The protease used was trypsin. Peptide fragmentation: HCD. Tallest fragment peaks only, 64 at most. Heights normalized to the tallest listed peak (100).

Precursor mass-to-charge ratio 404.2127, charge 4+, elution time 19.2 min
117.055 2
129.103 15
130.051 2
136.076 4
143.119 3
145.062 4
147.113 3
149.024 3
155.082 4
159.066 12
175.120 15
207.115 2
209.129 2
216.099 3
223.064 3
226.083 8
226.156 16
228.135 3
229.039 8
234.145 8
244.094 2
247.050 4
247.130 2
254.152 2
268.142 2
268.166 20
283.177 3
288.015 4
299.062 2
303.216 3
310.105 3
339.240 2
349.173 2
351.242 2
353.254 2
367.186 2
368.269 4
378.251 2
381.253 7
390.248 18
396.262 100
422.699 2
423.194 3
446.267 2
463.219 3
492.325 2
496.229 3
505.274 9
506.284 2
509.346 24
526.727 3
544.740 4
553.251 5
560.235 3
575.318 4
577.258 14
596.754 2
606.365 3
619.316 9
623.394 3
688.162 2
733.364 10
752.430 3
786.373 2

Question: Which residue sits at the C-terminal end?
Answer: R = arginine.

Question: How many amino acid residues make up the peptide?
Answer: Number of residues: 14.

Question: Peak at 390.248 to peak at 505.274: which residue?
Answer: The peaks are 115.026 apart, matching aspartate (D) with residue mass 115.027.

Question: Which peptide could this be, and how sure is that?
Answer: KPGIINEENNDSKR
Estimated probability: 99%
Alternative assignments: none close

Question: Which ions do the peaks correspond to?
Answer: 175.120 = y1 | 303.216 = y2 | 390.248 = y3 | 505.274 = y4 | 619.316 = y5 | 733.364 = y6 | 367.186 = y6++ | 496.229 = y8++ | 553.251 = y9++ | 226.156 = b2 | 283.177 = b3 | 396.262 = b4 | 509.346 = b5 | 623.394 = b6 | 752.430 = b7 | 422.699 = y7-H2O++ | 423.194 = y7-NH3++ | 544.740 = y9-NH3++ | 209.129 = b2-NH3 | 378.251 = b4-H2O | 492.325 = b5-NH3 | 606.365 = b6-NH3 | 368.269 = a4 | 155.082 = int(PG) | 216.099 = int(NE-CO) | 226.083 = int(NE-H2O) | 228.135 = int(IN) | 244.094 = int(NE) | 268.166 = int(PGI) | 381.253 = int(PGII)

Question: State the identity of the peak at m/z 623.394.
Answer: The ion b6 gives the peak at m/z 623.394; it corresponds to the first 6 residues (KPGIIN), charge 1+.

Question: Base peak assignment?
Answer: That peak, m/z 396.262, is b4: the first 4 residues (KPGI), charge 1+.

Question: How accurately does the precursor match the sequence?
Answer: The m/z should be 404.2115 in theory, so the error is +3.0 ppm.

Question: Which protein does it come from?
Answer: Leucine-rich repeat-containing protein 49 (LRRC49, Q8IUZ0), residues 582 to 595.